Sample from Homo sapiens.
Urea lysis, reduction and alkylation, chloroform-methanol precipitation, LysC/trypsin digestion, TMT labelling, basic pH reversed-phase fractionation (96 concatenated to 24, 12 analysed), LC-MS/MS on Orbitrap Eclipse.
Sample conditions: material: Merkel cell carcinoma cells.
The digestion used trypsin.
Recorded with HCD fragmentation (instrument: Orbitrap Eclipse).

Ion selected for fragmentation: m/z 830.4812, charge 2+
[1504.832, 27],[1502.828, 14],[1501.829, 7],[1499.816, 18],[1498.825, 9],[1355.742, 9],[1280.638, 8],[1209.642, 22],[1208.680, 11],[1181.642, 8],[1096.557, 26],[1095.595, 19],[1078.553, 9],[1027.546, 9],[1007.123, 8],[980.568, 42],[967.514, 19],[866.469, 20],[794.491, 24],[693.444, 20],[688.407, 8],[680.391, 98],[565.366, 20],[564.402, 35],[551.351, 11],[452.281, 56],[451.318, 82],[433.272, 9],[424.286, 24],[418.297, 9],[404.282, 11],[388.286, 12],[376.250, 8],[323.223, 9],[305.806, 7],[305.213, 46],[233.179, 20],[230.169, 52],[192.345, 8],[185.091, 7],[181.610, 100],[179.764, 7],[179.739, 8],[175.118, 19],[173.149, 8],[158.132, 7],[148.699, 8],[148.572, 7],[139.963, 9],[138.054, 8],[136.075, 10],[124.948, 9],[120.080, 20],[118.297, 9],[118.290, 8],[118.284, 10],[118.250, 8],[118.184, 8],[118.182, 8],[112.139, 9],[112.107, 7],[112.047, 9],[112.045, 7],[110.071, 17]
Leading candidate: (tmtpro)-FLDWTELK(tmtpro)
Match confidence: near certain, 99%
Chemical formula: C67[13C]14H124N12[15N]4O20; Backbone bonds with an ion: 7 of 7; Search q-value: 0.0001; Protein's organism: Homo sapiens; Precursor neutral mass: 1658.948 Da
Peaks accounted for: immonium F at 120.080, whole tag at 305.213, a1 at 424.286, y1 at 451.318, b1 at 452.281, y2 at 564.402, b2 at 565.366, b3 at 680.391, y3 at 693.444, y4 at 794.491, b4 at 866.469, b5 at 967.514, y5 at 980.568, b6-H2O at 1078.553, y6 at 1095.595, b6 at 1096.557, a7 at 1181.642, y7 at 1208.680, b7 at 1209.642